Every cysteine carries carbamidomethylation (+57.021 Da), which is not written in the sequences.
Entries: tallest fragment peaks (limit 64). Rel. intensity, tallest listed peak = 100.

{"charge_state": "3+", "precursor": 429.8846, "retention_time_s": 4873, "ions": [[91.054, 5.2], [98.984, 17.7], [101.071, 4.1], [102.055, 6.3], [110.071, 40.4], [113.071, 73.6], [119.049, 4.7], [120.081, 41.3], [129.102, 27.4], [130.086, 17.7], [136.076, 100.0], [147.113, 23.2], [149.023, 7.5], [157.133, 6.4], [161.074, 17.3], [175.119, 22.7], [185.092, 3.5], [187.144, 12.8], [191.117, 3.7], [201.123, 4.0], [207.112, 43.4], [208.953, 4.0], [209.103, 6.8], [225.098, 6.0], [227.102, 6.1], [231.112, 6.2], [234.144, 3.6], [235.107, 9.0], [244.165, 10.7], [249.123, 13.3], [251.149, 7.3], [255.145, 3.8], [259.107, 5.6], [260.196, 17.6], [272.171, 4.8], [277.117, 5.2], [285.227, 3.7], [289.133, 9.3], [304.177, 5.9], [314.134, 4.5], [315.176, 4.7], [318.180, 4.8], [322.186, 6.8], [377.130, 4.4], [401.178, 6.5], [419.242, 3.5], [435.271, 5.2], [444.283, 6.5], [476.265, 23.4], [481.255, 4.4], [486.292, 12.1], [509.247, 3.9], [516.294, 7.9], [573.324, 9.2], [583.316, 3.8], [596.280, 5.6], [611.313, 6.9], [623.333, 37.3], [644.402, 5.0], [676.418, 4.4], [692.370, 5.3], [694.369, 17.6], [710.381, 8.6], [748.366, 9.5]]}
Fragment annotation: 147.11 [y1 +K]; 260.20 [y2 +L]; 486.29 [y4 +PE]; 573.32 [y5 +S]; 710.38 [y6 +H]; 129.10 [y1-H2O]; 130.09 [y1-NH3]; 692.37 [y6-H2O]; 161.07 [a2]; 314.13 [internal SPE]; 102.06 [Imm-E]; 110.07 [Imm-H]; 120.08 [Imm-F]
Peptide call: GMEFLHSPELK (high, 99%)
Mods: none
Formula: C58H90N14O17S
Calculated mass: 1286.6329 Da
Bonds covered: 5 of 10
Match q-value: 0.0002
Protein match: Protein kinase (A0A3Q0KIA3)
Taxon: Schistosoma mansoni
Order not shown by the fragments: G1-L5, P8-E9
Probably co-isolated: YAFGIMR [z=2] - 175.12 [y1]; 235.11 [b2]; 419.24 [y3]; 476.27 [y4]; 623.33 [y5]; 694.37 [y6]

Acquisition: This sample is of Schistosoma mansoni origin. The sample: material: male posterior third (back end); time: adult, 45 days after mouse infection; sex: male. Digestion was done with trypsin.